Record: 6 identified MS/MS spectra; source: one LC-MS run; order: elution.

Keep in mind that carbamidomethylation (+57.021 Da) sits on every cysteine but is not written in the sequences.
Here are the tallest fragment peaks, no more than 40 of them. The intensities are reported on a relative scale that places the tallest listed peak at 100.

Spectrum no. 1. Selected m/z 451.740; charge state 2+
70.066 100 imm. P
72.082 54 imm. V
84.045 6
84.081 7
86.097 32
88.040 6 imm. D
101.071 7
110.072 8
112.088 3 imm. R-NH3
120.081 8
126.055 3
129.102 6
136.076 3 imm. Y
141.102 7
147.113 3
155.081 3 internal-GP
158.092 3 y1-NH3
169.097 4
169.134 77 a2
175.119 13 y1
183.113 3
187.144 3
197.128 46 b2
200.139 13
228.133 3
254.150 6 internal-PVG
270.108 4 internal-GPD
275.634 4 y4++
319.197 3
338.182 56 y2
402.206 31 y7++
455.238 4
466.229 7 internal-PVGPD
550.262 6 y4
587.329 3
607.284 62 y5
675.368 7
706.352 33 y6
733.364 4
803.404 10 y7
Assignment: VPVGPDYR (prob. 99%)

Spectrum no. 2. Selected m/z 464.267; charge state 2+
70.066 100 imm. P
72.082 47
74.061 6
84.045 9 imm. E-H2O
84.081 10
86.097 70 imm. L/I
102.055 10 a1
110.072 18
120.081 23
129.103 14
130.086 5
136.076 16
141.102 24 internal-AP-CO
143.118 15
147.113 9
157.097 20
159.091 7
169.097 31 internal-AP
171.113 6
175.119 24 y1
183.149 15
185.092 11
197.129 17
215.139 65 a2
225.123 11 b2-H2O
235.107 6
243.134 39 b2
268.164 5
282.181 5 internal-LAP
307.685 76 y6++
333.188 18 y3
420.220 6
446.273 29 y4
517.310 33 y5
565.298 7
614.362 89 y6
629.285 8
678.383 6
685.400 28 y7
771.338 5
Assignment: ELAPALSAR (prob. 99%)

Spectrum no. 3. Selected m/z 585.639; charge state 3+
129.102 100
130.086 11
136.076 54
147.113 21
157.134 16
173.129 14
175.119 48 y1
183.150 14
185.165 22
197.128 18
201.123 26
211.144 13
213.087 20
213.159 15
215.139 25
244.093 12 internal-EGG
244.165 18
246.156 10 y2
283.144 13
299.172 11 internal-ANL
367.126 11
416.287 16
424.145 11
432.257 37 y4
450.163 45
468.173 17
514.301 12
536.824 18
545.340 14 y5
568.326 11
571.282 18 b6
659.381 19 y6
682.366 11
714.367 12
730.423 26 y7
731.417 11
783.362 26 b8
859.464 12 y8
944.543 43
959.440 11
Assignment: KEGGQAPDLEANLSVAR (prob. 99%)

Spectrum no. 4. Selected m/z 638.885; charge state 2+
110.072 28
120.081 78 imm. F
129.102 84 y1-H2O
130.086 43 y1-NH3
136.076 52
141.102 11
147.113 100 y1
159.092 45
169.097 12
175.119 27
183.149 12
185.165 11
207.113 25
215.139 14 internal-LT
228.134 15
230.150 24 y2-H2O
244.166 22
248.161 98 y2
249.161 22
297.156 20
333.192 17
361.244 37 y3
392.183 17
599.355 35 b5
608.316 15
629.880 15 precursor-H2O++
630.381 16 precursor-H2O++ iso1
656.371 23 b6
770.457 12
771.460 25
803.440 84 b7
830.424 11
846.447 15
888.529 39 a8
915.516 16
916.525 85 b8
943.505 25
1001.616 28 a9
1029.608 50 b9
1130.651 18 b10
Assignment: RLTLDGFILTK (prob. 99%)

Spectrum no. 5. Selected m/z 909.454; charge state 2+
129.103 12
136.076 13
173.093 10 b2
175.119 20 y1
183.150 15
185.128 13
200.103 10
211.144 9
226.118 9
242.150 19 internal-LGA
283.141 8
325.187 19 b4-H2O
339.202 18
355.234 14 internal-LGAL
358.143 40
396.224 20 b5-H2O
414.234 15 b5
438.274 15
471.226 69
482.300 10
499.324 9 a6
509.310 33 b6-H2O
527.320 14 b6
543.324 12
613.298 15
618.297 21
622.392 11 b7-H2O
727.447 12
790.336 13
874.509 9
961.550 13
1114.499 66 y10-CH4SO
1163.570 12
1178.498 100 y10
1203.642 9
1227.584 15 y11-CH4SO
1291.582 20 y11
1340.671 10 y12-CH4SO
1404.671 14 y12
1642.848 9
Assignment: ATLGALLPDDLAESM[+15.9949]ER (prob. 90%)

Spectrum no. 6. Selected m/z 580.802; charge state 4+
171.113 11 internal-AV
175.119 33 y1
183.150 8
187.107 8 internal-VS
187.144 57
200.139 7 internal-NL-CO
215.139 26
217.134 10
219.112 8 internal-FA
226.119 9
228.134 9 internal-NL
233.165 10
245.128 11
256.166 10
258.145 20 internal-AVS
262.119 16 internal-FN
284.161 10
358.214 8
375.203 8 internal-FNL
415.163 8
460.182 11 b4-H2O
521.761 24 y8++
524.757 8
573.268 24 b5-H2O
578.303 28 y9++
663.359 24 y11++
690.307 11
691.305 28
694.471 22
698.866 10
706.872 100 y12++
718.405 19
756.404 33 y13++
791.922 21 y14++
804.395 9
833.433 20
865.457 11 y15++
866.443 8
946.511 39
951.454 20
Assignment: ESFNLFAVSGILFNHESPRR (prob. 90%)

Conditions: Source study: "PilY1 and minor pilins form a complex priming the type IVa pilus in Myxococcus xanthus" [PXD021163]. The sample derives from Myxococcus xanthus DK 1622. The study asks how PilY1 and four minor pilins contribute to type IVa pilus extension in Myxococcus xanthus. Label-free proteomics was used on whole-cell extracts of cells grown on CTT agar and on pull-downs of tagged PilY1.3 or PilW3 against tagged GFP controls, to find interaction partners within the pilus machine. Sample conditions: strain: DK1622 derivative. Enzyme: trypsin. Acquisition was done on Q Exactive.